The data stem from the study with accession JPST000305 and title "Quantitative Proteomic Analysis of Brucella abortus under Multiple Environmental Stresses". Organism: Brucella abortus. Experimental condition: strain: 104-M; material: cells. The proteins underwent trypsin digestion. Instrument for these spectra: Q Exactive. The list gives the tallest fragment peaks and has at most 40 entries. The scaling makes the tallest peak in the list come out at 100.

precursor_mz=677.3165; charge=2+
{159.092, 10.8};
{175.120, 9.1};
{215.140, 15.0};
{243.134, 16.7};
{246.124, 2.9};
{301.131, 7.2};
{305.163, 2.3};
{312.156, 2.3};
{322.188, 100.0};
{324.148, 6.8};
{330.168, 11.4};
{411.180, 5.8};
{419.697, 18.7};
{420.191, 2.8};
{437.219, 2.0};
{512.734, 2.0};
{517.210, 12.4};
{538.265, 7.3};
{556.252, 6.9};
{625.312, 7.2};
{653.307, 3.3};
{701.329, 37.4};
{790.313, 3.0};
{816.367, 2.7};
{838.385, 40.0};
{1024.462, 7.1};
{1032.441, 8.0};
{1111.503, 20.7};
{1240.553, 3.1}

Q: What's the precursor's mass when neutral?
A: Result 1352.618 Da; calc: (m/z − 1.00728) × 2.

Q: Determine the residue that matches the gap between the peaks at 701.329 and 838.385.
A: The match is histidine (H): gap 137.056, residue mass 137.059.

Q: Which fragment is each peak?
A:
175.120: y1
322.188: y2
437.219: y3
538.265: y4
701.329: y5
838.385: y6
419.697: y6 2+
1024.462: y7
512.734: y7 2+
1111.503: y8
556.252: y8 2+
1240.553: y9
243.134: b2
330.168: b3
653.307: b5
816.367: b6
1032.441: b8
305.163: y2-NH3
420.191: y3-NH3
411.180: y6-NH3 2+
312.156: b3-H2O
215.140: a2
625.312: a5
301.131: internal HY
324.148: internal WH
159.092: immonium W

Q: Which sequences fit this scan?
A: IESWHYTDFR, 99%

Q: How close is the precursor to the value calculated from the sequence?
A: The calculated m/z is 677.3148, so the error is +2.6 ppm.

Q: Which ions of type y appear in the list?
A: y1, y2, y3, y4, y5, y6, y7, y8 and y9.